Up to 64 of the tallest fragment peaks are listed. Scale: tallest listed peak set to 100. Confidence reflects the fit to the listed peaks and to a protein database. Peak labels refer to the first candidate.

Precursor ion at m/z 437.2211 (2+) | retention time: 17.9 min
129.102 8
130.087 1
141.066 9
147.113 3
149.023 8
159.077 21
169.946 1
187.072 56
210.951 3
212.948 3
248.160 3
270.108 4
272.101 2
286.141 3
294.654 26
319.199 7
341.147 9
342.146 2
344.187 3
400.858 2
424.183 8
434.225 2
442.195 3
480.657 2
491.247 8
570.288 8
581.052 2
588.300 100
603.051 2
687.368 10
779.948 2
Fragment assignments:
588.30 → y6
187.07 → b2
294.65 → y6++
159.08 → a2
687.37 → y7
341.15 → internal-PGDA
491.25 → y5
570.29 → y6-H2O
129.10 → y1-H2O
319.20 → y3
270.11 → internal-PGD
248.16 → y2
286.14 → b3
147.11 → y1
442.20 → internal-PGDAT
344.19 → y7++
434.23 → y4
130.09 → y1-NH3
Hits:
1. GEVPGDATK	0.99
Modified residues: none
Chemical formula: C36H60N10O15
Error: +4.2 ppm
Explained intensity: 86%
Backbone bonds with an ion: 7 of 8
Source protein: Cyclic nucleotide-gated channel alpha-3 (CNGA3, Q16281)
Position in protein: 680-688
Measured neutral mass: 872.428 Da

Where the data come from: Derived from Homo sapiens. Note that fragmentation was by HCD.